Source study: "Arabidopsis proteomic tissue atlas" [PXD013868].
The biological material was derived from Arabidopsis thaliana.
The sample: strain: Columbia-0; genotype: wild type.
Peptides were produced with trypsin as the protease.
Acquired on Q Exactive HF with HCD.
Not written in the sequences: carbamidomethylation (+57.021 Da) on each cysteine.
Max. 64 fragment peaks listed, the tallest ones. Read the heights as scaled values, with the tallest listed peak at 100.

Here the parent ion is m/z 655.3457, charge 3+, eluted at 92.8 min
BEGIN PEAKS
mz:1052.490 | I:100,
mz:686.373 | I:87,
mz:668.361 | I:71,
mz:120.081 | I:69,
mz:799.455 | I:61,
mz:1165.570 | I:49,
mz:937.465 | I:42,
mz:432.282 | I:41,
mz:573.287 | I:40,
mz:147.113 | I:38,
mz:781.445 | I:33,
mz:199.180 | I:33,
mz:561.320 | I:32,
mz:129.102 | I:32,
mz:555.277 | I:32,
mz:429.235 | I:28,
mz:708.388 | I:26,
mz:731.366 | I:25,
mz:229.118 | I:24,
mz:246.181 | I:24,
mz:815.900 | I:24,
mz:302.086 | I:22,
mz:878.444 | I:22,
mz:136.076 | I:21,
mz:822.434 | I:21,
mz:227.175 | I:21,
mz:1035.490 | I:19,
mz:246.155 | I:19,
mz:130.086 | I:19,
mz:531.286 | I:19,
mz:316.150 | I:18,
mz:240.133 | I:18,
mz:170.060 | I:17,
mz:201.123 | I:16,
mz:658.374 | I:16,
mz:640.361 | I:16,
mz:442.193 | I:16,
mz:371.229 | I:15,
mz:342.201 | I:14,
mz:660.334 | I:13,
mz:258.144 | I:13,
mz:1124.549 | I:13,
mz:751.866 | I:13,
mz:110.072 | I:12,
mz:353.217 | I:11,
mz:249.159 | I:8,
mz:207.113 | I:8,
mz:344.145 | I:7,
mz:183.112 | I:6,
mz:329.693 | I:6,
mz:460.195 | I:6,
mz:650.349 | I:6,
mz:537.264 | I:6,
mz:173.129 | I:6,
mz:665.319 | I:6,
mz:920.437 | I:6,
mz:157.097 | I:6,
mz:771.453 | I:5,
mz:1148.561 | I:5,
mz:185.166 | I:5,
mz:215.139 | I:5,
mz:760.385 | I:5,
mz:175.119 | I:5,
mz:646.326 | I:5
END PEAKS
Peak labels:
147.113,y1+
246.181,y2+
173.129,y3++
432.282,y4+
561.320,y5+
708.388,y6+
822.434,y7+
937.465,y8+
1052.490,y9+
1165.570,y10+
258.144,b2+
573.287,b5+
686.373,b6+
799.455,b7+
129.102,y1-H2O+
130.086,y1-NH3+
920.437,y8-NH3+
1148.561,y10-NH3+
240.133,b2-H2O+
442.193,b4-H2O+
555.277,b5-H2O+
668.361,b6-H2O+
781.445,b7-H2O+
658.374,a6+
199.180,int II-CO
201.123,int DI-CO
227.175,int II
229.118,int DI
316.150,int SDI
342.201,int DII
344.145,int LDD
429.235,int SDII
120.081,imm F
Call: EKSDIIILDDNFESVVK (confidence 99%)
Modified residues: none | Precursor error: +0.1 ppm | Intensity explained: 74% | Cleavages seen: 13 of 16 | Observed mass: 1963.015 Da | Order not fixed by the main ion series: E1-K2, S3-I5